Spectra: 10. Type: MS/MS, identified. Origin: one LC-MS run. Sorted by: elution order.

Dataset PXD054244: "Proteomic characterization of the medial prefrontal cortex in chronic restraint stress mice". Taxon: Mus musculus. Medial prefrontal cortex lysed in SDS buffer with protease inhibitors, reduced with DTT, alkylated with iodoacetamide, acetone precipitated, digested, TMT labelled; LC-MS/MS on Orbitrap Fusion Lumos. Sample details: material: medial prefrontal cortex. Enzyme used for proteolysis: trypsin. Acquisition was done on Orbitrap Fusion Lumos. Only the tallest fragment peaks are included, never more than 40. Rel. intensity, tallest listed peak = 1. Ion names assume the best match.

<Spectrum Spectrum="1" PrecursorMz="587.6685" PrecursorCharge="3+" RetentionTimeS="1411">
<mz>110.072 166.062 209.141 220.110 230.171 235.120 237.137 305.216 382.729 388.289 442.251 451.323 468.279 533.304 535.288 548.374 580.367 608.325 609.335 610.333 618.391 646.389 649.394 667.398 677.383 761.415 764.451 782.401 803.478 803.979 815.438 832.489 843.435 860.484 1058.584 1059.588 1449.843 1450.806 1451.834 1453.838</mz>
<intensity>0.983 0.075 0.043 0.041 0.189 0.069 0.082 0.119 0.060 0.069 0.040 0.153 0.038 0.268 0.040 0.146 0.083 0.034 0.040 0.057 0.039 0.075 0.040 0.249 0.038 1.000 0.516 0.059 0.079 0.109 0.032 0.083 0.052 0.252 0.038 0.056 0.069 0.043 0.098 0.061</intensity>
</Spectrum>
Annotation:
451.323	y1 +K(tmtpro)
580.367	y2 +E
667.398	y3 +S
764.451	y4 +P
382.729	y4^2+
533.304	b3 +(tmtpro)-GGN
646.389	b4 +I
761.415	b5 +D
860.484	b6 +V
442.251	y5-H2O^2+
618.391	a4
832.489	a6
209.141	int(VH-CO)
235.120	int(HP)
237.137	int(VH)
110.072	imm(H)
305.216	cleaved tag
Proposed peptide: (tmtpro)-GGNIDVHPSEK(tmtpro)
Match probability: 99%
Modified residues: a TMTpro tag on the N-terminus and a TMTpro tag on K11; Precursor error: +7.0 ppm; From protein: Kinesin-associated protein 3 (Kifap3, P70188); Residues: 15-25

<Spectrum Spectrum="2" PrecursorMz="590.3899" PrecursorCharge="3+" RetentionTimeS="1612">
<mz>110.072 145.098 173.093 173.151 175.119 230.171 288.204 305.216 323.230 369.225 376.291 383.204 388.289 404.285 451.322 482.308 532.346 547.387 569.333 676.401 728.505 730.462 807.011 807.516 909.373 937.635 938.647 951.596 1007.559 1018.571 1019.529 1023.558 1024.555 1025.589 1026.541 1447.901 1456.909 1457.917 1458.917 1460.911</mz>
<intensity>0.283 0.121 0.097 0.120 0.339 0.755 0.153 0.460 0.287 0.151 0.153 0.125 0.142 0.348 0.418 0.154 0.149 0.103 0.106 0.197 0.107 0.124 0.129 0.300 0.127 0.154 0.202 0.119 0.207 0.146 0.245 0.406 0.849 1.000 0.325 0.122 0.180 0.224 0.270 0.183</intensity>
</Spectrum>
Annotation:
451.322	y1 +K(tmtpro)
547.387	y4^2+ +PLK(tmtpro)
404.285	b1 +(tmtpro)-V
532.346	b2 +Q
676.401	b4 +GS
376.291	a1
305.216	cleaved tag
Proposed peptide: (tmtpro)-VQGSPLK(tmtpro)K(tmtpro)
Match probability: 90%
Modified residues: a TMTpro tag on the N-terminus, a TMTpro tag on K7 and a TMTpro tag on K8; Precursor error: +4.9 ppm; From protein: A-kinase anchor protein 12 (Akap12, Q9WTQ5); Residues: 495-502

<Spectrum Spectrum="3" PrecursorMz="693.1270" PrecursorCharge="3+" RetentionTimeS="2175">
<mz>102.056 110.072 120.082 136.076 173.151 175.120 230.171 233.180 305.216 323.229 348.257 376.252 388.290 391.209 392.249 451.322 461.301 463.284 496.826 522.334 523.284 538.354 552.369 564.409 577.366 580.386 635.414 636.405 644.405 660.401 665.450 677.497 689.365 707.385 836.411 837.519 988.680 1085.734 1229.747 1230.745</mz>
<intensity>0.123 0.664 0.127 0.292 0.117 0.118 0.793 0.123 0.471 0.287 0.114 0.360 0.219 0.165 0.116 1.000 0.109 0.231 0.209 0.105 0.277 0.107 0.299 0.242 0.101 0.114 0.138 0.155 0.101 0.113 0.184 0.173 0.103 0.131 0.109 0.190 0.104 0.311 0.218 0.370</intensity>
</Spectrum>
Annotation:
451.322	y1 +K(tmtpro)
564.409	y2 +I
677.497	y3 +I
988.680	y6 +PTL
1085.734	y7 +P
376.252	b1 +(tmtpro)-A
463.284	b2 +S
496.826	b4^2+ +PK(tmtpro)
644.405	b7^2+ +PPT
348.257	a1
522.334	int(PPTLI)
635.414	int(PPTLII)
305.216	cleaved tag
Proposed peptide: (tmtpro)-ASPK(tmtpro)PPTLIIK(tmtpro)
Match probability: 99%
Modified residues: a TMTpro tag on the N-terminus, a TMTpro tag on K4 and a TMTpro tag on K11; Precursor error: +4.8 ppm; From protein: Disks large-associated protein 3 (Dlgap3, Q6PFD5); Residues: 602-612

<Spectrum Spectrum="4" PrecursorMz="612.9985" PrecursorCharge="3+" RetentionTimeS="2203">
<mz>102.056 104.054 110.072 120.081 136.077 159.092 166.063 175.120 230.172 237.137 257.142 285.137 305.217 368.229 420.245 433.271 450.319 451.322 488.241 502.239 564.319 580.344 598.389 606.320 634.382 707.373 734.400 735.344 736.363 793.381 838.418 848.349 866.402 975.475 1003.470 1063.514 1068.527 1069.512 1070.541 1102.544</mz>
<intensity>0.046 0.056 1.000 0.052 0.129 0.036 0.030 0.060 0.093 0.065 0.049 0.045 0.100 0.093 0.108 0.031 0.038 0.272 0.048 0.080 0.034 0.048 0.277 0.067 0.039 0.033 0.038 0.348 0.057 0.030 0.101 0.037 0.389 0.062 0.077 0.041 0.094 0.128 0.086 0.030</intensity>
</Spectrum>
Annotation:
451.322	y1 +K(tmtpro)
598.389	y2 +F
368.229	y3^2+ +H
420.245	b1 +(tmtpro)-D
606.320	b2 +W
866.402	b4 +EM
1003.470	b5 +H
502.239	b5^2+
1102.544	b6 +V
707.373	a3
838.418	a4
975.475	a5
237.137	int(HV)
257.142	int(HF-CO)
285.137	int(HF)
102.056	imm(E)
104.054	imm(M)
110.072	imm(H)
120.081	imm(F)
159.092	imm(W)
305.217	cleaved tag
Proposed peptide: (tmtpro)-DWEMHVHFK(tmtpro)
Match probability: 99%
Modified residues: a TMTpro tag on the N-terminus and a TMTpro tag on K9; Precursor error: +5.4 ppm; From protein: Vesicular integral-membrane protein VIP36 (Lman2, Q9DBH5); Residues: 113-121

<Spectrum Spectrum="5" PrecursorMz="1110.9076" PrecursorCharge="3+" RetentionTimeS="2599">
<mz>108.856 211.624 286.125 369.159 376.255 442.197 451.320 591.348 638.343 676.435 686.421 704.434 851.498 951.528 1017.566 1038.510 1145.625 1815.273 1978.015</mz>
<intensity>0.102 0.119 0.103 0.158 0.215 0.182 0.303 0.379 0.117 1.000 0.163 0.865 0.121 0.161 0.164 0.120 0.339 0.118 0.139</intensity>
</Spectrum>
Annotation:
451.320	y1 +K(tmtpro)
676.435	y3 +PQ
376.255	b1 +(tmtpro)-A
591.348	b3 +QS
704.434	b4 +L
1017.566	b7 +PSE
1145.625	b8 +Q
686.421	b4-H2O
286.125	int(PMG)
442.197	int(PSEQ)
Proposed peptide: (tmtpro)-AQSLPSEQPMGTFSPLTTSDTSSPQK(tmtpro)
Match probability: 90%
Modified residues: a TMTpro tag on the N-terminus and a TMTpro tag on K26; Precursor error: +1.9 ppm; From protein: Serine/threonine-protein kinase PAK 6 (Pak6, Q3ULB5); Residues: 307-332

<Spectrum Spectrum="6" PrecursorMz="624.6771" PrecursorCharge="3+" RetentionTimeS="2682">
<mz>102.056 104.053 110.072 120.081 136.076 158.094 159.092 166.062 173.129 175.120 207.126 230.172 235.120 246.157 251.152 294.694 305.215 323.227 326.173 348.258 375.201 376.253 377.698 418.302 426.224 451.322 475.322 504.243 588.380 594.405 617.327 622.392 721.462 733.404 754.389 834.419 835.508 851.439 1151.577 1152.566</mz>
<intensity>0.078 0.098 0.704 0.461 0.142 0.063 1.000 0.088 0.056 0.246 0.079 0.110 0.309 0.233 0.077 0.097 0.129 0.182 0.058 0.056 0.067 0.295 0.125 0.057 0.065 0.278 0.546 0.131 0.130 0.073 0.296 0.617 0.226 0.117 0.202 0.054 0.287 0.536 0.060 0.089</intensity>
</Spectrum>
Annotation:
175.120	y1 +R
246.157	y2 +A
375.201	y3 +E
504.243	y4 +E
617.327	y5 +L
754.389	y6 +H
377.698	y6^2+
851.439	y7 +P
426.224	y7^2+
376.253	b1 +(tmtpro)-A
475.322	b2 +V
622.392	b3 +F
721.462	b4 +V
835.508	b5 +N
158.094	y1-NH3
834.419	y7-NH3
348.258	a1
207.126	int(PH-CO)
235.120	int(PH)
251.152	int(HL)
102.056	imm(E)
110.072	imm(H)
120.081	imm(F)
159.092	imm(W)
305.215	cleaved tag
Proposed peptide: (tmtpro)-AVFVNWPHLEEAR
Match probability: 99%
Modified residues: a TMTpro tag on the N-terminus; Precursor error: +4.3 ppm; From protein: 5'-3' exoribonuclease 1 (Xrn1, P97789); Residues: 714-726

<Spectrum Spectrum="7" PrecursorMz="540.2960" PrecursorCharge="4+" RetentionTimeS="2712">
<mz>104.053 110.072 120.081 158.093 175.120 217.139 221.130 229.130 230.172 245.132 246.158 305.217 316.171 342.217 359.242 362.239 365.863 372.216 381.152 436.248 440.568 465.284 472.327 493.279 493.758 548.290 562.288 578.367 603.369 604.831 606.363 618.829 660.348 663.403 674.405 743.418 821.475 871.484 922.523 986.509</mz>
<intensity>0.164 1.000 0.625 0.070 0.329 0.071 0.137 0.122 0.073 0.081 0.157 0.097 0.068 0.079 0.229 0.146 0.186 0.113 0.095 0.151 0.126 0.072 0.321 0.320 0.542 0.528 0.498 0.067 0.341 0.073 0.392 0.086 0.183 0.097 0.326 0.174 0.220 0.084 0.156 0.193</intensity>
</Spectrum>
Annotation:
175.120	y1 +R
246.158	y2 +A
359.242	y3 +L
472.327	y4 +L
603.369	y5 +M
674.405	y6 +A
821.475	y7 +F
922.523	y8 +T
362.239	b1 +(tmtpro)-G
493.279	b2 +M
606.363	b3 +L
743.418	b4 +H
372.216	b4^2+
871.484	b5 +Q
436.248	b5^2+
986.509	b6 +D
493.758	b6^2+
562.288	b7^2+ +H
618.829	b8^2+ +I
158.093	y1-NH3
229.130	y2-NH3
342.217	y3-NH3
660.348	b9-H2O^2+
465.284	a2
578.367	a3
217.139	int(ML-CO)
245.132	int(ML)
316.171	int(AML)
381.152	int(HQD)
104.053	imm(M)
110.072	imm(H)
120.081	imm(F)
305.217	cleaved tag
Proposed peptide: (tmtpro)-GMLHQDHITFAMLLAR
Match probability: 99%
Modified residues: a TMTpro tag on the N-terminus; Precursor error: +1.7 ppm; From protein: Cytoplasmic dynein 1 heavy chain 1 (Dync1h1, Q9JHU4); Residues: 3872-3887

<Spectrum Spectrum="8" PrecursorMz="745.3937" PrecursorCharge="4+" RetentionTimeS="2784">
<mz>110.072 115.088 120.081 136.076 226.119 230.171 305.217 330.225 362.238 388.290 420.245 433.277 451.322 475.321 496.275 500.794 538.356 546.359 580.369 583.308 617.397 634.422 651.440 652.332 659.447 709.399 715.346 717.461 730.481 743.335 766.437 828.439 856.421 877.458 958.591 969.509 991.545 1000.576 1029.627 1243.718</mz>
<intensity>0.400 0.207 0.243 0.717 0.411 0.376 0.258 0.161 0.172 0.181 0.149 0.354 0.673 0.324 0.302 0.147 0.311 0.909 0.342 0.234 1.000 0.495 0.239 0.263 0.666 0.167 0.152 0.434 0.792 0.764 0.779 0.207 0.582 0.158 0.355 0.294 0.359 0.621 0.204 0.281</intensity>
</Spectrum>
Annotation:
451.322	y1 +K(tmtpro)
538.356	y2 +S
651.440	y3 +L
1000.576	y6 +PHD
500.794	y6^2+
420.245	b1 +(tmtpro)-D
583.308	b2 +Y
743.335	b3 +C(cam)
856.421	b4 +I
969.509	b5 +L
715.346	a3
110.072	imm(H)
136.076	imm(Y)
305.217	cleaved tag
Proposed peptide: (tmtpro)-DYC(cam)ILYNPQWAHLPHDLSK(tmtpro)
Match probability: 99%
Modified residues: a TMTpro tag on the N-terminus, carbamidomethylation on C3 and a TMTpro tag on K19; Precursor error: +1.7 ppm; From protein: Signal peptide peptidase-like 2B (Sppl2b, Q3TD49); Residues: 37-55
Another precursor seems to contribute: (tmtpro)-QLLALDAVDPQGEEK(tmtpro), 3+, precursor 745.42. Ions: b2 546.359, y2 580.369, b3 659.447, b4 730.481, b6 958.591, y6 991.545, b7 1029.627

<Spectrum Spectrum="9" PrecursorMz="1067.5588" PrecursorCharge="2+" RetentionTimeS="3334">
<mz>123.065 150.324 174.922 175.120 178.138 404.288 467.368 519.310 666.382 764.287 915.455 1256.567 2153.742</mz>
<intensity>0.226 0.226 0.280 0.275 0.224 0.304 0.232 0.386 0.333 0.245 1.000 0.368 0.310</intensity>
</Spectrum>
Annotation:
175.120	y1 +R
915.455	y7
1256.567	y10 +PED
404.288	b1 +(tmtpro)-V
519.310	b2 +D
666.382	b3 +F
Proposed peptide: (tmtpro)-VDFVLPEDTTEYFVR
Match probability: 90%
Modified residues: a TMTpro tag on the N-terminus; Precursor error: +3.5 ppm; From protein: Beta-1,4-mannosyl-glycoprotein 4-beta-N-acetylglucosaminyltransferase (Mgat3, Q10470); Residues: 96-110

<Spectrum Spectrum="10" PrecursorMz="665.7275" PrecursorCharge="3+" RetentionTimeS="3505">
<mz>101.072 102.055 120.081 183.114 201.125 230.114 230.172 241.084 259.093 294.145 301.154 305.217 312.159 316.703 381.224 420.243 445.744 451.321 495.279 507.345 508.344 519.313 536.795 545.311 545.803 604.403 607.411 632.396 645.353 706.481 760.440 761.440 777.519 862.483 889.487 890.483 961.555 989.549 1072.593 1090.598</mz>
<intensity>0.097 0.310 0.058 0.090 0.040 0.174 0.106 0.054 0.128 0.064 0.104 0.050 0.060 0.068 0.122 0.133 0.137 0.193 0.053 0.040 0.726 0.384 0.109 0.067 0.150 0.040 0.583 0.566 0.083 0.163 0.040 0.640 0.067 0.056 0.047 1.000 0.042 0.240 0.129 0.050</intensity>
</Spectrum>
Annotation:
451.321	y1 +K(tmtpro)
508.344	y2 +G
607.411	y3 +V
706.481	y4 +V
777.519	y5 +A
420.243	b1 +(tmtpro)-D
519.313	b2 +V
632.396	b3 +I
761.440	b4 +E
890.483	b5 +E
989.549	b6 +V
1090.598	b7 +T
1072.593	b7-H2O
604.403	a3
862.483	a5
961.555	a6
183.114	int(VT-H2O)
201.125	int(VT)
230.114	int(TQ)
241.084	int(EE-H2O)
259.093	int(EE)
301.154	int(TQA)
101.072	imm(Q)
102.055	imm(E)
305.217	cleaved tag
Proposed peptide: (tmtpro)-DVIEEVTQAVVGK(tmtpro)
Match probability: 99%
Modified residues: a TMTpro tag on the N-terminus and a TMTpro tag on K13; Precursor error: +3.1 ppm; From protein: Golgb1 protein (Golgb1, B2RWW2); Residues: 1772-1784